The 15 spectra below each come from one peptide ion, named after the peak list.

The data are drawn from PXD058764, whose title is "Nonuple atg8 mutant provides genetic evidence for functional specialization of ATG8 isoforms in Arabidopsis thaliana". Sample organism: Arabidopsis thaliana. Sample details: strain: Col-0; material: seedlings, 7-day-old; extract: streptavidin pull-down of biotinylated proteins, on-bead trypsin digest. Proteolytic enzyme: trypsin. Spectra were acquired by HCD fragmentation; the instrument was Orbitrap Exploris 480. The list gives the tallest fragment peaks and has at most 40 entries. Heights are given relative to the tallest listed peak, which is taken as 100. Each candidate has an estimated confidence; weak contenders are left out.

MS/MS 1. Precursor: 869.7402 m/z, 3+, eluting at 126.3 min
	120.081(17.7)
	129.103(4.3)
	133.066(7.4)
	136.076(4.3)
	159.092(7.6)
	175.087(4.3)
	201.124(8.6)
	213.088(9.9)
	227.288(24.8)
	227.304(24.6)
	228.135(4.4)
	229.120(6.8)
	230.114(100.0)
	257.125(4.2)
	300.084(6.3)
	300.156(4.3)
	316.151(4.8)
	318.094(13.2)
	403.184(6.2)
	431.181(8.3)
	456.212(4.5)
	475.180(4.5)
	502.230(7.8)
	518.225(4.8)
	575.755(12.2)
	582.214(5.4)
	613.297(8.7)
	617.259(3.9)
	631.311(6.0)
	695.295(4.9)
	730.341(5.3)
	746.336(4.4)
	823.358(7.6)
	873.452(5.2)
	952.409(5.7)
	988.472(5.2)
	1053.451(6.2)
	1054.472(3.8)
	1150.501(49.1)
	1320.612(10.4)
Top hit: DSDIIGSQIMGAVGIPTEQLC(mmts)SGNR - very likely, 90%
Peak annotations: 228.135 [GAV internal] | 300.084 [b3-H2O] | 316.151 [SDI internal] | 318.094 [b3] | 403.184 [a4] | 431.181 [b4] | 456.212 [PTEQ internal] | 518.225 [y9-H2O++] | 575.755 [y10++] | 582.214 [y5] | 695.295 [y6] | 823.358 [y7] | 952.409 [y8] | 1053.451 [y9] | 1150.501 [y10] | 1320.612 [y12]

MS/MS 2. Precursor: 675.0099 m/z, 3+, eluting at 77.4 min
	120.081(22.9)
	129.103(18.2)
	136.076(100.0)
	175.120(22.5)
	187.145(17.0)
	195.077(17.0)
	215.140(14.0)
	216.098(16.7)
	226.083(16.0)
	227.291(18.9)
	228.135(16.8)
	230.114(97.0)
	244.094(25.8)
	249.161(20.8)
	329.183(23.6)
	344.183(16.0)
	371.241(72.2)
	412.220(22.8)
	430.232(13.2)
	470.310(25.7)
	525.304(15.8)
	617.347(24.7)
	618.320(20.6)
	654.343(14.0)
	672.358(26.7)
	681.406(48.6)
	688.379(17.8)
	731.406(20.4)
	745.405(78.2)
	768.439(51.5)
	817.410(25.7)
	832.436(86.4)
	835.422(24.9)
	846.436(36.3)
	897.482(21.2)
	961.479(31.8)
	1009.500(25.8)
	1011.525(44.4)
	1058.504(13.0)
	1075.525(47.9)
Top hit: TQVTIEYINESGAM(ox)VPVR - near certain, 99%
Peak annotations: 136.076 [imm. Y] | 175.120 [y1] | 187.145 [TI-CO internal] | 215.140 [TI internal] | 216.098 [SGA internal] | 226.083 [NE-H2O internal] | 228.135 [QV internal] | 230.114 [b2] | 244.094 [NE internal] | 329.183 [b3] | 344.183 [TIE internal] | 371.241 [y3] | 412.220 [b4-H2O] | 430.232 [b4] | 470.310 [y4] | 525.304 [b5-H2O] | 617.347 [y5] | 654.343 [b6-H2O] | 672.358 [b6] | 681.406 [y7-CH4SO] | 688.379 [y6] | 745.405 [y7] | 768.439 [y8-CH4SO] | 817.410 [b7-H2O] | 832.436 [y8] | 835.422 [b7] | 897.482 [y9-CH4SO] | 961.479 [y9] | 1011.525 [y10-CH4SO] | 1058.504 [y10-NH3] | 1075.525 [y10]

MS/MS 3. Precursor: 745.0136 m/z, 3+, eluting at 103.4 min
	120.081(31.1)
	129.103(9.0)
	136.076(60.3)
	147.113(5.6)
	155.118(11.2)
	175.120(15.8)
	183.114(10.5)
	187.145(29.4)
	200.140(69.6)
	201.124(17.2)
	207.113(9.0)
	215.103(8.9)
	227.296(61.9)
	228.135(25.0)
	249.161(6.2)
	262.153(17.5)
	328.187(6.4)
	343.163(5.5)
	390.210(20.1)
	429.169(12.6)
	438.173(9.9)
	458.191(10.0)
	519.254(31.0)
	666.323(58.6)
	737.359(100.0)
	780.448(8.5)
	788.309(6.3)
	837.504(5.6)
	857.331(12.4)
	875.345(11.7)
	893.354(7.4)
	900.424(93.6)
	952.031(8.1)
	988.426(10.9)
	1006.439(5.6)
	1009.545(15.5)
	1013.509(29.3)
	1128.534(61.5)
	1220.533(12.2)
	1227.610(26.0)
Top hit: NIDDSSSSSLVDLYAFEQSR - near certain, 99%
Peak annotations: 120.081 [imm. F] | 136.076 [imm. Y] | 175.120 [y1] | 183.114 [SL-H2O internal] | 200.140 [a2] | 201.124 [SL internal] | 215.103 [VD internal] | 228.135 [b2] | 262.153 [y2] | 328.187 [LVD internal] | 343.163 [b3] | 390.210 [y3] | 458.191 [b4] | 519.254 [y4] | 666.323 [y5] | 737.359 [y6] | 788.309 [b8-H2O] | 875.345 [b9-H2O] | 893.354 [b9] | 900.424 [y7] | 988.426 [b10-H2O] | 1006.439 [b10] | 1013.509 [y8] | 1128.534 [y9] | 1220.533 [b12] | 1227.610 [y10]

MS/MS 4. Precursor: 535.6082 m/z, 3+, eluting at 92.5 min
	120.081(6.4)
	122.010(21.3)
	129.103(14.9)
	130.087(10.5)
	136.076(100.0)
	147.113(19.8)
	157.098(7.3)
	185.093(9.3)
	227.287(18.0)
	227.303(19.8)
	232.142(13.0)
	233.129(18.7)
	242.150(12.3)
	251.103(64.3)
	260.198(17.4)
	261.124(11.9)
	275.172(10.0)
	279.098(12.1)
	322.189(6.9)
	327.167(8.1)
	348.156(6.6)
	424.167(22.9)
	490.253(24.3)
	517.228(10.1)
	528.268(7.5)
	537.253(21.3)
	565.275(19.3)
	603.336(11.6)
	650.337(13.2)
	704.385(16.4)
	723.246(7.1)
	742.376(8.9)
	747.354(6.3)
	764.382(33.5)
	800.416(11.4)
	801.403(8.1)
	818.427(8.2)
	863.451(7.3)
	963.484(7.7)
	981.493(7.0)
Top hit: LQAQTEAVNLLC(mmts)GAK - near certain, 99%
Peak annotations: 129.103 [y1-H2O] | 130.087 [y1-NH3] | 147.113 [y1] | 242.150 [b2] | 275.172 [y3] | 424.167 [y4] | 537.253 [y5] | 650.337 [y6] | 742.376 [b7] | 747.354 [y7-NH3] | 764.382 [y7] | 863.451 [y8]

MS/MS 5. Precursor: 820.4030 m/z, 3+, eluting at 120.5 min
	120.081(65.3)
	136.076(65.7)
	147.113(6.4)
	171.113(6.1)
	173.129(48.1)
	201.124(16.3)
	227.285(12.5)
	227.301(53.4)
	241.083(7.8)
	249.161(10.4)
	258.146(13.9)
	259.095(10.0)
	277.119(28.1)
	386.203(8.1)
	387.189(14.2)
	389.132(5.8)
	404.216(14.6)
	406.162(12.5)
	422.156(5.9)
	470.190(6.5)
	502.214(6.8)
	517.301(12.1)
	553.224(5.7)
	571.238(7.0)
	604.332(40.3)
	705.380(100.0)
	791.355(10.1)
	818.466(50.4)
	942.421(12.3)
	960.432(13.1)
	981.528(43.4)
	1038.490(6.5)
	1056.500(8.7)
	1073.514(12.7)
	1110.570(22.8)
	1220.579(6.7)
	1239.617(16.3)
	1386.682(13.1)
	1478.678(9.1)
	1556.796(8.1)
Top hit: SIGDESVSQGLFEEYITSLQEK - near certain, 99%
Peak annotations: 120.081 [imm. F] | 136.076 [imm. Y] | 147.113 [y1] | 171.113 [IG internal] | 173.129 [a2] | 201.124 [b2] | 241.083 [EE-H2O internal] | 258.146 [b3] | 259.095 [EE internal] | 277.119 [FE internal] | 386.203 [y3-H2O] | 387.189 [y3-NH3] | 389.132 [GDES internal] | 404.216 [y3] | 406.162 [FEE internal] | 422.156 [EEY internal] | 502.214 [b5] | 517.301 [y4] | 571.238 [b6-H2O] | 604.332 [y5] | 705.380 [y6] | 818.466 [y7] | 942.421 [b10-H2O] | 960.432 [b10] | 981.528 [y8] | 1073.514 [b11] | 1110.570 [y9] | 1220.579 [b12] | 1239.617 [y10] | 1386.682 [y11] | 1478.678 [b14] | 1556.796 [y13]

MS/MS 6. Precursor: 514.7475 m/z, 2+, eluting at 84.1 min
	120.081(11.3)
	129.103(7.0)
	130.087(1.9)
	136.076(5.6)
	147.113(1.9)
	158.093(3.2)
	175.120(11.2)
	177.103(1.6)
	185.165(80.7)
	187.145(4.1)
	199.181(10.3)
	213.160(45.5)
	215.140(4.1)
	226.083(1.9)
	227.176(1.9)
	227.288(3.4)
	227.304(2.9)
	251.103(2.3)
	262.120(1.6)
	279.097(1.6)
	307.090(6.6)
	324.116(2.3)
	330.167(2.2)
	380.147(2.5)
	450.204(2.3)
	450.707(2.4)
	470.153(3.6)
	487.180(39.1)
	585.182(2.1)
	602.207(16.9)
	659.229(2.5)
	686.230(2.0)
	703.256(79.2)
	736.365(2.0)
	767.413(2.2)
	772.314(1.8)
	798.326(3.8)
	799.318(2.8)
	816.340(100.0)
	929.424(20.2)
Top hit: VLITDYC(mmts)R - near certain, 99%
Peak annotations: 136.076 [imm. Y] | 158.093 [y1-NH3] | 175.120 [y1] | 185.165 [a2] | 187.145 [IT-CO internal] | 199.181 [LI-CO internal] | 213.160 [b2] | 215.140 [IT internal] | 227.176 [LI internal] | 251.103 [DY-CO internal] | 279.097 [DY internal] | 307.090 [y2-NH3] | 324.116 [y2] | 330.167 [ITD internal] | 380.147 [TDY internal] | 470.153 [y3-NH3] | 487.180 [y3] | 585.182 [y4-NH3] | 602.207 [y4] | 686.230 [y5-NH3] | 703.256 [y5] | 798.326 [y6-H2O] | 799.318 [y6-NH3] | 816.340 [y6] | 929.424 [y7]

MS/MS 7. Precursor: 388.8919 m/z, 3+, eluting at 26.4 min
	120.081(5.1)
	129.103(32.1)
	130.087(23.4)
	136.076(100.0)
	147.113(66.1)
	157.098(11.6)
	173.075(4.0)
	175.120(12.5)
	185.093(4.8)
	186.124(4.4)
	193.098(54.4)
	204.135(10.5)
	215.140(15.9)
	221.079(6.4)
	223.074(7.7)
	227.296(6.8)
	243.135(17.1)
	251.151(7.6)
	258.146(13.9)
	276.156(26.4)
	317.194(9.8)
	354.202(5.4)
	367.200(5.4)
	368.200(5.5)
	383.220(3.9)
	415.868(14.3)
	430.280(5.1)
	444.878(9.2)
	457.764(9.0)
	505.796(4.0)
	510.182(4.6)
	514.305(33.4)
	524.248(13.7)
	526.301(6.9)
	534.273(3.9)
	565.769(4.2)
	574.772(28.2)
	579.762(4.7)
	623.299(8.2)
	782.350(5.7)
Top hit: HLRAQEIAAR - very likely, 90%
Peak annotations: 175.120 [y1] | 251.151 [b2] | 317.194 [y3] | 368.200 [b6++] | 383.220 [parent-NH3+++] | 430.280 [y4] | 457.764 [y8++] | 505.796 [y9-NH3++] | 514.305 [y9++]

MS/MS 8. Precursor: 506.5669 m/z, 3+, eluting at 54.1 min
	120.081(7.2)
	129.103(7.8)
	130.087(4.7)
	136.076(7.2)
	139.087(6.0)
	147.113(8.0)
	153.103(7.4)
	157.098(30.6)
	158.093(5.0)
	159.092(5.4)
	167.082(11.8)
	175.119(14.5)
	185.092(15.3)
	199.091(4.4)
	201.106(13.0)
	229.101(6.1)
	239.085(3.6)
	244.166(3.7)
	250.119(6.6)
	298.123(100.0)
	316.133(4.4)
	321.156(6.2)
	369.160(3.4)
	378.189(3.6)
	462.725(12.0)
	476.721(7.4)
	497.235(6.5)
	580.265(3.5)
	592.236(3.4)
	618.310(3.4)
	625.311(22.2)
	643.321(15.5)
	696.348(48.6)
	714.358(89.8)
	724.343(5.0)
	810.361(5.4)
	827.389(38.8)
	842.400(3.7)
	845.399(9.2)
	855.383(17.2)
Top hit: QMVWMSHGDEAVK - very likely, 90%
Peak annotations: 129.103 [y1-H2O] | 130.087 [y1-NH3] | 147.113 [y1] | 159.092 [imm. W] | 378.189 [y7++] | 580.265 [y10++] | 592.236 [b10-H2O++] | 618.310 [y6] | 842.400 [y8]

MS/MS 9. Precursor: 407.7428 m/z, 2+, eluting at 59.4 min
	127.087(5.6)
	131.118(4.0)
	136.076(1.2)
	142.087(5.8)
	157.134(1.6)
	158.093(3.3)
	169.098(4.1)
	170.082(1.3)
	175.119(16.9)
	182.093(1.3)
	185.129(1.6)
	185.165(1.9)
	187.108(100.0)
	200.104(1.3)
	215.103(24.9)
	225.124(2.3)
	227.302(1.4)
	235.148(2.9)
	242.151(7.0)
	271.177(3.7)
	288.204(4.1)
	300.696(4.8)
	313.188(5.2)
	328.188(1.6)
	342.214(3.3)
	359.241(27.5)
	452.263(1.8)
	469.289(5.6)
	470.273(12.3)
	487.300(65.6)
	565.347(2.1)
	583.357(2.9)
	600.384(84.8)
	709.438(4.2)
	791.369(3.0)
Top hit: DVIQALR - near certain, 99%
Peak annotations: 157.134 [AL-CO internal] | 158.093 [y1-NH3] | 175.119 [y1] | 185.129 [AL internal] | 187.108 [a2] | 200.104 [QA internal] | 215.103 [b2] | 242.151 [IQ internal] | 271.177 [y2-NH3] | 288.204 [y2] | 300.696 [y5++] | 313.188 [IQA internal] | 328.188 [b3] | 342.214 [y3-NH3] | 359.241 [y3] | 469.289 [y4-H2O] | 470.273 [y4-NH3] | 487.300 [y4] | 583.357 [y5-NH3] | 600.384 [y5]

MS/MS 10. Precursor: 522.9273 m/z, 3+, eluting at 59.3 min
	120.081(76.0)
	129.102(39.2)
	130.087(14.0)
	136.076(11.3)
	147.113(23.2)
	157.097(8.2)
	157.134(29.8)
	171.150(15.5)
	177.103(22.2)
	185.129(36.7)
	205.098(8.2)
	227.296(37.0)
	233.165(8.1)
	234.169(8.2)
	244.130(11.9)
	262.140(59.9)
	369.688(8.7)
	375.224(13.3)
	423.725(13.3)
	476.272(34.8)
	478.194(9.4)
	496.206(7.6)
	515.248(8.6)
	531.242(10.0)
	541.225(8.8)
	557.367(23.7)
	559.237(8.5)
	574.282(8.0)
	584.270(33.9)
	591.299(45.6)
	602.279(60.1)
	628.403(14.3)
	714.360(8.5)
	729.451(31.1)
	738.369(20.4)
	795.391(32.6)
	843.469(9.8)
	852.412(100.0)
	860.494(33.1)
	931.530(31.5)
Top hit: AKEDASIGGFDTLDK - near certain, 99%
Peak annotations: 120.081 [imm. F] | 129.102 [y1-H2O] | 130.087 [y1-NH3] | 147.113 [y1] | 177.103 [GF-CO internal] | 205.098 [GF internal] | 244.130 [y2-H2O] | 262.140 [y2] | 369.688 [y6++] | 375.224 [y3] | 476.272 [y4] | 515.248 [b5] | 574.282 [a6] | 584.270 [b6-H2O] | 591.299 [y5] | 602.279 [b6] | 738.369 [y6] | 795.391 [y7] | 852.412 [y8]

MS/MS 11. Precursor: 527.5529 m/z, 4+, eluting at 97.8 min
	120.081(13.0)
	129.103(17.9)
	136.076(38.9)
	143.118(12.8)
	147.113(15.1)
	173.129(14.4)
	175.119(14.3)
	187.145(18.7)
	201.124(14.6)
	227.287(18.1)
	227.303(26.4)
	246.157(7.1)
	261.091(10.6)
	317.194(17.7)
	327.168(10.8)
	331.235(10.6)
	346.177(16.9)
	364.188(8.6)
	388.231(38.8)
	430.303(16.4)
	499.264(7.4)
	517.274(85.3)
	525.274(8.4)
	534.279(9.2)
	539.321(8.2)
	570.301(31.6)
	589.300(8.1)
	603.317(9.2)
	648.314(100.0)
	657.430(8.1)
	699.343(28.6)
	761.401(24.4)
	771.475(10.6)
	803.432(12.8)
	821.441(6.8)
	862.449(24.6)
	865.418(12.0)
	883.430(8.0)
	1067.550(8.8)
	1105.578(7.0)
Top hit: RNLADEPSLAVAVNNLVALK - very likely, 90%
Peak annotations: 129.103 [y1-H2O] | 147.113 [y1] | 331.235 [y3] | 430.303 [y4] | 525.274 [b10-H2O++] | 534.279 [b10++] | 539.321 [PSLAVA internal] | 570.301 [b5] | 657.430 [y6] | 699.343 [b6] | 771.475 [y7] | 865.418 [b8-H2O] | 883.430 [b8] | 1067.550 [b10]

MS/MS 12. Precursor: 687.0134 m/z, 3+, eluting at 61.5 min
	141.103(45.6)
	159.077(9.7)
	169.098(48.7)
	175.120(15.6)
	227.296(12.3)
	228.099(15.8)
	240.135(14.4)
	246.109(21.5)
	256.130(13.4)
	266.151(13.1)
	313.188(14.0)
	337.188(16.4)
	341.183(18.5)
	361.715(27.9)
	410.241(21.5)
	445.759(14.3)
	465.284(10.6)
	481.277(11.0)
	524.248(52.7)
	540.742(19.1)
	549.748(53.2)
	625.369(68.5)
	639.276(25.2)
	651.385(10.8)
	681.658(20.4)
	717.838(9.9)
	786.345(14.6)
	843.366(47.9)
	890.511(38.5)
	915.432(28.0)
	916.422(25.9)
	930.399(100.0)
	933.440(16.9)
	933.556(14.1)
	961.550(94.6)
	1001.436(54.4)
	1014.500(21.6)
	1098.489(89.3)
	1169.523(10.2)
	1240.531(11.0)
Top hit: KPTGLGAPPAAPASGFDGYER - near certain, 99%
Peak annotations: 141.103 [AP-CO internal] | 159.077 [TG internal] | 169.098 [AP internal] | 175.120 [y1] | 240.135 [PAA internal] | 256.130 [PTG internal] | 266.151 [APP internal] | 313.188 [b7++] | 337.188 [APPA internal] | 361.715 [b8++] | 410.241 [b9++] | 445.759 [b10++] | 481.277 [b11++] | 524.248 [y4] | 540.742 [y10-H2O++] | 549.748 [y10++] | 625.369 [b7] | 639.276 [y5] | 717.838 [y14++] | 786.345 [y6] | 843.366 [y7] | 890.511 [b10] | 930.399 [y8] | 933.556 [a11] | 961.550 [b11] | 1001.436 [y9] | 1098.489 [y10] | 1169.523 [y11]

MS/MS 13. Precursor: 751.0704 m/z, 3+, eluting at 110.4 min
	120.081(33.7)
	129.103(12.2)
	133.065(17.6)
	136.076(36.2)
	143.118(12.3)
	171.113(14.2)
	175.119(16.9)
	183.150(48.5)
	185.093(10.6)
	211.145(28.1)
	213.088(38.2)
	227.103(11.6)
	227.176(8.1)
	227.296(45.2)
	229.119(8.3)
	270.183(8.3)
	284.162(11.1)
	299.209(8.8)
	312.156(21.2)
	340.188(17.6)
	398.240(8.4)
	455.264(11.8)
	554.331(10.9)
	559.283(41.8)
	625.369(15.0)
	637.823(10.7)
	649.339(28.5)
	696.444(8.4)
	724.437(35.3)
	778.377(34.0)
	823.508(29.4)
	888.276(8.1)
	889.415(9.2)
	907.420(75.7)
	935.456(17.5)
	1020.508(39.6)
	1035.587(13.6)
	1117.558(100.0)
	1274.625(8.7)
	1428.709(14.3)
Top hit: AVGVQGLVVPDVPLEETEMLR - near certain, 99%
Peak annotations: 143.118 [a2] | 171.113 [b2] | 175.119 [y1] | 183.150 [PL-CO internal] | 185.093 [PD-CO internal] | 211.145 [PL internal] | 213.088 [PD internal] | 270.183 [GLV internal] | 312.156 [VPD internal] | 340.188 [PLE internal] | 398.240 [VQGL internal] | 455.264 [b5] | 559.283 [y9++] | 625.369 [b7] | 649.339 [y5] | 696.444 [a8] | 724.437 [b8] | 778.377 [y6] | 823.508 [b9] | 889.415 [y7-H2O] | 907.420 [y7] | 1020.508 [y8] | 1035.587 [b11] | 1117.558 [y9] | 1428.709 [y12]

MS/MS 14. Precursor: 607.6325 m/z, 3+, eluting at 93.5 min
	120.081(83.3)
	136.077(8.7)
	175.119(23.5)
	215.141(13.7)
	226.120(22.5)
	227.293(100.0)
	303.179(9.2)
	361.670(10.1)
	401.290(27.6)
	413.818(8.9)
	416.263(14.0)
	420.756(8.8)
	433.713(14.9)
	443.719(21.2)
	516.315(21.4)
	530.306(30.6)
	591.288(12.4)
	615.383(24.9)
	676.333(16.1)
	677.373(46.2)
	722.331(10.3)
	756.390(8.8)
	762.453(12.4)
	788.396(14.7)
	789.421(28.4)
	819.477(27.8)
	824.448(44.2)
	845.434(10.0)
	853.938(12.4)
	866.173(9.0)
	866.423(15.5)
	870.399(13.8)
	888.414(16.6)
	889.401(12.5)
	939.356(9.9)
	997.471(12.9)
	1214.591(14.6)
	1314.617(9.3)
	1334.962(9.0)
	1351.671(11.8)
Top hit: MPQLHDFQFFNIQR - near certain, 99%
Peak annotations: 120.081 [imm. F] | 175.119 [y1] | 226.120 [PQ internal] | 303.179 [y2] | 361.670 [b6++] | 416.263 [y3] | 530.306 [y4] | 591.288 [PQLHD internal] | 676.333 [y10++] | 677.373 [y5] | 722.331 [b6] | 788.396 [y12-NH3++] | 824.448 [y6] | 845.434 [y13++] | 997.471 [b8] | 1214.591 [y9] | 1351.671 [y10]

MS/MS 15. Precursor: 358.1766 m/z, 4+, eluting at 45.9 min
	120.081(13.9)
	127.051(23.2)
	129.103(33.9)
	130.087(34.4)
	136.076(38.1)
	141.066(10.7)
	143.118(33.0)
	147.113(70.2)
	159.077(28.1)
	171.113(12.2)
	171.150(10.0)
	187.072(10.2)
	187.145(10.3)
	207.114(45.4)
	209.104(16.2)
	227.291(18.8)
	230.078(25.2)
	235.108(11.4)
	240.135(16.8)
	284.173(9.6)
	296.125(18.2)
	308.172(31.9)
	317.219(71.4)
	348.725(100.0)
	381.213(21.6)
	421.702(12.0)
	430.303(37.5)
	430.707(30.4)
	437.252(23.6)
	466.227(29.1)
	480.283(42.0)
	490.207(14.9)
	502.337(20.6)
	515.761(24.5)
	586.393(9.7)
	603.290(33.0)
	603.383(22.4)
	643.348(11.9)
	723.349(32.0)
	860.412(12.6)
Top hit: GGDAVVAHFEYHK - near certain, 99%
Peak annotations: 120.081 [imm. F] | 129.103 [y1-H2O] | 130.087 [y1-NH3] | 136.076 [imm. Y] | 147.113 [y1] | 230.078 [b3] | 284.173 [y2] | 308.172 [VAH internal] | 421.702 [y6-H2O++] | 430.707 [y6++] | 466.227 [y7++] | 515.761 [y8++] | 723.349 [y5] | 860.412 [y6]